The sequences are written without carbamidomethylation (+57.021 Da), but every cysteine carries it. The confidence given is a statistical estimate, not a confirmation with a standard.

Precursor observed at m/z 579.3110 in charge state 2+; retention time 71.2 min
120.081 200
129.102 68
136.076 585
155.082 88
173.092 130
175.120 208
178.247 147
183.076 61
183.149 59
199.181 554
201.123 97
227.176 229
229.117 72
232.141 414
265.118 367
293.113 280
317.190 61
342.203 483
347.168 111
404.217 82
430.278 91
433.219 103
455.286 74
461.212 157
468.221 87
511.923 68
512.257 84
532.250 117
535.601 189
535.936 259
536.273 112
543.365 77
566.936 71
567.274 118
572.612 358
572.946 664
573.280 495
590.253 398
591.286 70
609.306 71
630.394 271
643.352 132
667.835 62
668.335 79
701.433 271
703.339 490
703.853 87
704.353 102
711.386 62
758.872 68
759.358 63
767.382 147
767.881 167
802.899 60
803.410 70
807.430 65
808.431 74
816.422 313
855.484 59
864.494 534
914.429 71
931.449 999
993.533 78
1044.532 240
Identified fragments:
* 175.120 = y1 +R
* 232.141 = y2 +G
* 347.168 = y3 +N(+0.98)
* 461.212 = y4 +N
* 590.253 = y5 +E
* 703.339 = y6 +L
* 816.422 = y7 +L
* 931.449 = y8 +D
* 1044.532 = y9 +L
* 227.176 = b2 +IL
* 342.203 = b3 +D
* 455.286 = b4 +L
* 914.429 = y8-17
* 199.181 = a2
Hits: {"ILDLLENN(+0.98)GR": "very strong"}
Modifications: deamidation on N8 | Formula: C49H84N14O18 | Explained intensity: 38% | Precursor neutral mass: 1156.607 Da

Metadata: The specimen is from Moorella thermoacetica ATCC 39073. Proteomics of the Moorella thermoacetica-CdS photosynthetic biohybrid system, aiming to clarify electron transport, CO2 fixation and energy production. Conditions of this sample: strain: ATCC 39073. The protein sample was treated with trypsin for digestion. Spectra from Orbitrap Fusion Lumos, fragmentation method HCD.